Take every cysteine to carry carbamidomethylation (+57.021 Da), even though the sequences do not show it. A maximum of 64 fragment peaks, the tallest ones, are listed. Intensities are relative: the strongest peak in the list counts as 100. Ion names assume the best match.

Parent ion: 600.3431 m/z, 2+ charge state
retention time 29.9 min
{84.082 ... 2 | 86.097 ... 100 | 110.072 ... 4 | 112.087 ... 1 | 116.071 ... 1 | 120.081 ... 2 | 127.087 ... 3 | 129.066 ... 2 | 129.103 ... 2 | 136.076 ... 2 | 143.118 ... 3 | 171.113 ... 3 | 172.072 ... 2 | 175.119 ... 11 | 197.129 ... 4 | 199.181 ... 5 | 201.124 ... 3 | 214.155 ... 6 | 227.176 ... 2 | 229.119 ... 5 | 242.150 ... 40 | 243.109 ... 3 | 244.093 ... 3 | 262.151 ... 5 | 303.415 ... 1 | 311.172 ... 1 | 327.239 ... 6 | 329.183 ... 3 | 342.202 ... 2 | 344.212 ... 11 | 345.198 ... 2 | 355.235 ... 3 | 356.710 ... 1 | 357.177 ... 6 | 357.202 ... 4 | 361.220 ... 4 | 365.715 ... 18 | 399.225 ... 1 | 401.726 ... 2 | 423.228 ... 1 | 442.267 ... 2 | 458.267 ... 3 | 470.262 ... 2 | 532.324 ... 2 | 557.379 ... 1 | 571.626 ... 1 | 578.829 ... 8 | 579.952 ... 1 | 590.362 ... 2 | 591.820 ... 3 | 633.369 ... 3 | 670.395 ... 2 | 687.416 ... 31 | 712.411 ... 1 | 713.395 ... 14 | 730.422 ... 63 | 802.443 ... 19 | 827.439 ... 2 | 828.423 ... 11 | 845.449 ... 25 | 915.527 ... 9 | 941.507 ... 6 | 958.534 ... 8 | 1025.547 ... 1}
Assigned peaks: 175.119 = y1 +R; 262.151 = y2 +S; 361.220 = y3 +V; 532.324 = y4 +K[Carbamyl]; 633.369 = y5 +T; 730.422 = y6 +P; 365.715 = y6++; 845.449 = y7 +D; 423.228 = y7++; 958.534 = y8 +I; 129.066 = b2 +AG; 242.150 = b3 +I; 355.235 = b4 +I; 470.262 = b5 +D; 712.411 = y6-H2O; 713.395 = y6-NH3; 356.710 = y6-H2O++; 357.202 = y6-NH3++; 827.439 = y7-H2O; 828.423 = y7-NH3; 941.507 = y8-NH3; 214.155 = a3; 327.239 = a4; 442.267 = a5; 143.118 = internal-GI-CO; 171.113 = internal-GI; 199.181 = internal-II-CO; 201.124 = internal-ID-CO; 227.176 = internal-II; 229.119 = internal-ID; 342.202 = internal-IID; 399.225 = internal-GIID; 86.097 = imm(L/I); 112.087 = imm(R-NH3)
Peptide call: AGIIDPTK[Carbamyl]VSR 0.90
Modified residues: carbamylation on K8
Chemical formula: C51H90N16O17
Precursor mass error: +3.9 ppm
Share of listed intensity explained: 73%
Taxon: Candidatus Nitrospira

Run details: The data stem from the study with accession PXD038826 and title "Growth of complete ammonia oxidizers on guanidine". Sample source (organism): Candidatus Nitrospira inopinata. enzyme=trypsin. Peptides were fragmented with HCD and the spectra were recorded on Q Exactive HF.